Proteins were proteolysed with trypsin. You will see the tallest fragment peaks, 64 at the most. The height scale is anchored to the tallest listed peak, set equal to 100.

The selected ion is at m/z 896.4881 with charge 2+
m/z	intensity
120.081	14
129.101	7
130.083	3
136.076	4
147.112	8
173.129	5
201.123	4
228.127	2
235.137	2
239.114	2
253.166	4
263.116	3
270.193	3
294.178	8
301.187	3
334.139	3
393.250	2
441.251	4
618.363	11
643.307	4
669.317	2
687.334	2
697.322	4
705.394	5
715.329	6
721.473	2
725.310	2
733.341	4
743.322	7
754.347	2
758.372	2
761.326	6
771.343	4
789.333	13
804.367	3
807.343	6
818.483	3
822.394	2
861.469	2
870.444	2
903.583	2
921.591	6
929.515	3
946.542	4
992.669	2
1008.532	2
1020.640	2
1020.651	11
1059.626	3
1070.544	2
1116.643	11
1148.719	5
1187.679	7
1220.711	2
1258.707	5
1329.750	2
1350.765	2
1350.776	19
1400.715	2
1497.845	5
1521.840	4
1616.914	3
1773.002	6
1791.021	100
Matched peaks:
mz,ion
147.112,y1 +K
393.250,y3 +FV
618.363,y5 +PQ
705.394,y6 +S
818.483,y7 +L
946.542,y8 +Q
1059.626,y9 +I
1116.643,y10 +G
1187.679,y11 +A
1258.707,y12 +A
1329.750,y13 +A
201.123,b2 +SI
733.341,b8
129.101,y1-H2O
929.515,y8-NH3
715.329,b8-H2O
1070.544,b11-NH3
173.129,a2
334.139,int(FDA)
120.081,immonium F
Sequence: SIFDAAAGIQLSPQFVK
Chance of being right: 0.99
Modified residues: none
Chemical formula: C83H130N20O24
Bond coverage: 12 of 16
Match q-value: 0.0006
Cleavage: one end was not made by the enzyme
Order taken from the database: S1-I2, F3-D4, P13-Q14, F15-V16